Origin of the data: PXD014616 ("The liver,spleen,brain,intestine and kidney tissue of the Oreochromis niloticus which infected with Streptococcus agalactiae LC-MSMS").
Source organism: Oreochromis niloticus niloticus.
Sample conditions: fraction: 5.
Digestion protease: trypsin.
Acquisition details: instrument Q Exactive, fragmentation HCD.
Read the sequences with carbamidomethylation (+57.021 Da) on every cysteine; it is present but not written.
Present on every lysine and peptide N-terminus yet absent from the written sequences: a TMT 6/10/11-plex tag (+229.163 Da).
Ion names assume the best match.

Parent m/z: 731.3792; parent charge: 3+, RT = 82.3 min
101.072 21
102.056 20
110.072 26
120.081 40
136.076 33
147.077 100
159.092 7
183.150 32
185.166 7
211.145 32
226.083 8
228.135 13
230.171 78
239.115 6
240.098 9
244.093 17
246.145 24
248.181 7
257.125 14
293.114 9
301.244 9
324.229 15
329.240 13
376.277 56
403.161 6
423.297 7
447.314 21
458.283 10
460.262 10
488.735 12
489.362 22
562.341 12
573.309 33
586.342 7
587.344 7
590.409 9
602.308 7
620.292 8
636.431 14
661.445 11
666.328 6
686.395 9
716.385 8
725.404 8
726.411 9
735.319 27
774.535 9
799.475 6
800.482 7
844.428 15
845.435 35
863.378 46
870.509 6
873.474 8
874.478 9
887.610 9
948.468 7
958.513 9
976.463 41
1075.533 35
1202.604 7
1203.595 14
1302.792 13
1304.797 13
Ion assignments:
m/z 147.077: y1
m/z 246.145: y2
m/z 460.262: b2
m/z 620.292: b3
m/z 735.319: b4
m/z 863.378: b5
m/z 976.463: b6
m/z 1075.533: b7
m/z 1203.595: b8
m/z 228.135: y2-H2O
m/z 948.468: a6
m/z 324.229: internal PIL
m/z 423.297: internal PILV
m/z 101.072: immonium Q
m/z 102.056: immonium E
m/z 136.076: immonium Y
m/z 230.171: intact tag
Possible identities:
* TECDQLVQQYEPILVQ, 99%
Mods: only the fixed ones; Formula: C93[13C]4H155N22[15N]O32S; Calculated mass: 2191.1034 Da; Error: +5.6 ppm; Share of listed intensity explained: 43%; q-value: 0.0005; Protein match: Prosaposin (PSAP, I3JUC5); Location: 466-481; Species: Oreochromis niloticus; Termini: one end was not made by the enzyme; Order taken from the database: T1-E2, Q9-L14